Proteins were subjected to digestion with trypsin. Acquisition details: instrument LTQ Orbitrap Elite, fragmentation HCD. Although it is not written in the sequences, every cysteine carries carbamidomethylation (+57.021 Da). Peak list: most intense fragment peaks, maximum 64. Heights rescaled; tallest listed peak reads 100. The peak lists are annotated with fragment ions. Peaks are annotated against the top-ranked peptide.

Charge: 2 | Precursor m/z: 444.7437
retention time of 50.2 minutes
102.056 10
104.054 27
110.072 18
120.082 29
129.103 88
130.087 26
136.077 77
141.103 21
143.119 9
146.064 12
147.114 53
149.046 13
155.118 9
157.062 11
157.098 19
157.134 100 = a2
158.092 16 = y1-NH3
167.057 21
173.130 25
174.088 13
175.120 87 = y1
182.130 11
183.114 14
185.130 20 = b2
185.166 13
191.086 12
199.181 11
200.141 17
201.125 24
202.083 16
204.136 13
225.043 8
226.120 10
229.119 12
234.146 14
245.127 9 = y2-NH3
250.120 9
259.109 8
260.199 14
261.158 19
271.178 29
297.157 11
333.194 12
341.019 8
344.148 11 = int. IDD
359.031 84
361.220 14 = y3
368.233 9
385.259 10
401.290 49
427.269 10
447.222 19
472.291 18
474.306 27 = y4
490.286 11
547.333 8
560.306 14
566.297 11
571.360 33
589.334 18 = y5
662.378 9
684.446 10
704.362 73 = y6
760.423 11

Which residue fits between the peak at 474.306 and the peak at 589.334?
Delta = 115.028; match: aspartate (D) (residue mass 115.027).

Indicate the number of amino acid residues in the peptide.
The peptide has 8 residues.

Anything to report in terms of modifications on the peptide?
No modification to report.

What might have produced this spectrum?
AIDDIVSR [high, 99%]

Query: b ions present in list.
b2.

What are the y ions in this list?
y1, y3, y4, y5 and y6.